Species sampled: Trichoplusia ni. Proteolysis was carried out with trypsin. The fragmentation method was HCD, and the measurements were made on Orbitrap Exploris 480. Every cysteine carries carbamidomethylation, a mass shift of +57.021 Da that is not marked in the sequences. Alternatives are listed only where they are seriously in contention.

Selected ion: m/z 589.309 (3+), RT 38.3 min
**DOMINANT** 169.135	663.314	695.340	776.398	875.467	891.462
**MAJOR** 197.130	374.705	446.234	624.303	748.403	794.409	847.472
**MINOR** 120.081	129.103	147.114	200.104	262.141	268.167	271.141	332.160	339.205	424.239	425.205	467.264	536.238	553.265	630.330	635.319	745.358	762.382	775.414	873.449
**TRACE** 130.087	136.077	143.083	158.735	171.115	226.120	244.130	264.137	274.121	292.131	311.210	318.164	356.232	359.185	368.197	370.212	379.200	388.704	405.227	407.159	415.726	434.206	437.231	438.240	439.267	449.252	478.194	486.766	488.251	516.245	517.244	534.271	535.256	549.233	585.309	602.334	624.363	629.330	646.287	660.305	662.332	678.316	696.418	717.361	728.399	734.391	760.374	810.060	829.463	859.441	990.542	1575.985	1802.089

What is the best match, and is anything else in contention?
{"FTREEIVPVAAQYDK": "99%"}

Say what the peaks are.
imm. F (120.081), y1-H2O (129.103), y1-NH3 (130.087), imm. Y (136.077), int(AA) (143.083), y1 (147.114), int(VP-CO) (169.135), int(VA) (171.115), int(VP) (197.130), int(AQ) (200.104), y2-H2O (244.130), y2 (262.141), int(QY-CO) (264.137), int(PVA) (268.167), int(AAQ) (271.141), int(QY) (292.131), b5++ (332.160), int(PVAA) (339.205), int(VAAQ) (370.212), b6++ (388.704), b3 (405.227), int(QYD) (407.159), y3 (425.205), int(AAQY) (434.206), y8-H2O++ (437.231), b7++ (438.240), y8++ (446.234), int(PVAAQ) (467.264), int(AQYD) (478.194), b8++ (486.766), int(TREE) (516.245), b4-NH3 (517.244), b4 (534.271), y4-H2O (535.256), y4-NH3 (536.238), y4 (553.265), y5 (624.303), int(PVAAQY) (630.330), a5 (635.319), b5-NH3 (646.287), b5 (663.314), y6-NH3 (678.316), y6 (695.340), a6 (748.403), b6 (776.398), y7 (794.409), a7 (847.472), y8-H2O (873.449), b7 (875.467), y8 (891.462)

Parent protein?
Medium-chain specific acyl-CoA dehydrogenase, mitochondrial (LOC113507884, A0A7E5X1R8), residues 54 to 68.

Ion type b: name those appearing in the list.
b3, b4, b5, b6, b7 and b8.